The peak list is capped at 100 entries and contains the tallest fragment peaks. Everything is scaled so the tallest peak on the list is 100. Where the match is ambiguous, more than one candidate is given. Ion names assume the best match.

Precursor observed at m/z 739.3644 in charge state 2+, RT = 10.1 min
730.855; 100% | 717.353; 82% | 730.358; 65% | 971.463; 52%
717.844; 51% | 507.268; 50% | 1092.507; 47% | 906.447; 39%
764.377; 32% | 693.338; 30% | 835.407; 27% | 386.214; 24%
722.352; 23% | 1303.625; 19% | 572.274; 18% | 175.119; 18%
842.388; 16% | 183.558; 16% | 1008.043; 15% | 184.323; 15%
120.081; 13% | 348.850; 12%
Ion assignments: 175.119 is y1+ +R; 507.268 is y5+; 693.338 is y7+ +GE; 764.377 is y8+ +A; 835.407 is y9+ +A; 906.447 is y10+ +A; 1092.507 is y12+ +GE; 386.214 is b4+; 572.274 is b6+ +GE; 971.463 is b11+; 1303.625 is b15+; 730.358 is prec-H2O++; 730.855 is prec-NH3++; 120.081 is F immonium
Best candidate: TGARGEAAAGEAGFGR 0.90
Mass error: +4.9 ppm; Intensity explained: 70%; Protein: L-aspartate oxidase (DEACI_0555, A0A8S0WVX0)

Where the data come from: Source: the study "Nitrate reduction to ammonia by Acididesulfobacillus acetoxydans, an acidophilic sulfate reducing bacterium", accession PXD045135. The biological material was derived from Acididesulfobacillus acetoxydans. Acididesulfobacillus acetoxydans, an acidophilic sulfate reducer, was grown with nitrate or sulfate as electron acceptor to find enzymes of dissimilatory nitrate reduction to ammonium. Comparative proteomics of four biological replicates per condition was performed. Conditions of this sample: strain: DSM 29876; material: cells; medium: anoxic basal medium with glycerol and yeast extract; time: mid-exponential phase; treatment: sulfate as electron acceptor (20 mM sulfate). Protein cleavage by trypsin. Which instrument and fragmentation? Orbitrap Exploris 480 and HCD.